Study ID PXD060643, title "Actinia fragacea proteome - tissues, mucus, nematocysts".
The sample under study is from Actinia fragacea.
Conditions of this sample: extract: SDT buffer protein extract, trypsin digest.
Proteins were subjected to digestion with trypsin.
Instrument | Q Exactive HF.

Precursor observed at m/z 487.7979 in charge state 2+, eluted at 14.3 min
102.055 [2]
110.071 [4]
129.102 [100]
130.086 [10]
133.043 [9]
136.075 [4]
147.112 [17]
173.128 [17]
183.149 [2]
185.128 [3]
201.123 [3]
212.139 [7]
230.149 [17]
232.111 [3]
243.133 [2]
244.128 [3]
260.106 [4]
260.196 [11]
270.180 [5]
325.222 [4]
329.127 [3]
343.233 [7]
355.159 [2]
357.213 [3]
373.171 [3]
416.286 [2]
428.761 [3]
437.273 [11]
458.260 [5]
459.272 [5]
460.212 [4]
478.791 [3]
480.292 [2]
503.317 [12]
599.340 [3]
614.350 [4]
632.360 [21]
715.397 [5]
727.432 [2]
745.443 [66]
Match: TKLESGVIK (almost certain, 99%)
Modifications: none
Formula: C43H79N11O14
Monoisotopic mass: 973.5808 Da
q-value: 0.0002
From protein: Endothelin-converting enzyme 1-like (LOC116293591, A0A6P8HMF6)
Protein positions: 139-147
Peaks accounted for:
ion	m/z
y1 +K	147.112
y2 +I	260.196
y4 +GV	416.286
y5 +S	503.317
y6 +E	632.360
y7 +L	745.443
y8²⁺ +K	437.273
b2 +TK	230.149
b3 +L	343.233
b7	715.397
y1-H2O	129.102
y1-NH3	130.086
y6-H2O	614.350
y7-H2O	727.432
y8-NH3²⁺	428.761
b2-H2O	212.139
b3-H2O	325.222
precursor-H2O²⁺	478.791
internal LE	243.133
internal SGV	244.128
internal GVI	270.180
internal SGVI	357.213
internal ESGV	373.171
internal KLES	458.260
imm(E)	102.055